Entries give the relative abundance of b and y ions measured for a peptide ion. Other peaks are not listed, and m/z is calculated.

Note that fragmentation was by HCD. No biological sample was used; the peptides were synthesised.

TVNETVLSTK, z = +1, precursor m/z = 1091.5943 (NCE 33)
147.113	7	y(1)
201.123	17	b(2)
248.160	15	y(2)
315.166	25	b(3)
335.193	45	y(3)
444.209	57	b(4)
448.277	100	y(4)
545.257	48	b(5)
547.345	39	y(5)
644.325	34	b(6)
648.393	36	y(6)
757.409	12	b(7)
777.435	12	y(7)
844.441	9	b(8)
891.478	30	y(8)

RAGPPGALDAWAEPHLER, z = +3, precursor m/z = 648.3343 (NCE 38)
175.119	28	y(1)
228.146	3	b(2)
268.651	3	b(6)^2+
277.656	15	y(4)^2+
285.167	9	b(3)
304.162	15	y(2)
304.169	15	b(7)^2+
326.182	18	y(5)^2+
360.711	2	b(8)^2+
382.220	6	b(4)
417.246	14	y(3)
418.225	5	b(9)^2+
453.743	3	b(10)^2+
479.272	1	b(5)
519.262	2	y(8)^2+
536.294	25	b(6)
546.783	3	b(11)^2+
554.305	15	y(4)
582.301	3	b(12)^2+
607.331	54	b(7)
651.357	100	y(5)
704.354	2	y(12)^2+
720.415	7	b(8)
780.400	20	y(6)
781.392	5	y(14)^2+
835.442	97	b(9)
851.437	51	y(7)
906.479	54	b(10)
1037.516	17	y(8)
1092.558	5	b(11)
1108.553	9	y(9)
1163.596	3	b(12)
1223.580	7	y(10)
1292.638	5	b(13)

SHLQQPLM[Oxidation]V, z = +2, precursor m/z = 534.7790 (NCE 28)
118.086	5	y(1)
225.098	16	b(2)
265.122	60	y(2)
297.653	11	b(5)^2+
338.182	14	b(3)
346.180	42	b(6)^2+
378.206	5	y(3)
402.722	23	b(7)^2+
466.241	21	b(4)
475.258	32	y(4)
476.239	19	b(8)^2+
594.299	100	b(5)
603.317	3	y(5)
691.352	6	b(6)
804.436	51	b(7)
951.472	10	b(8)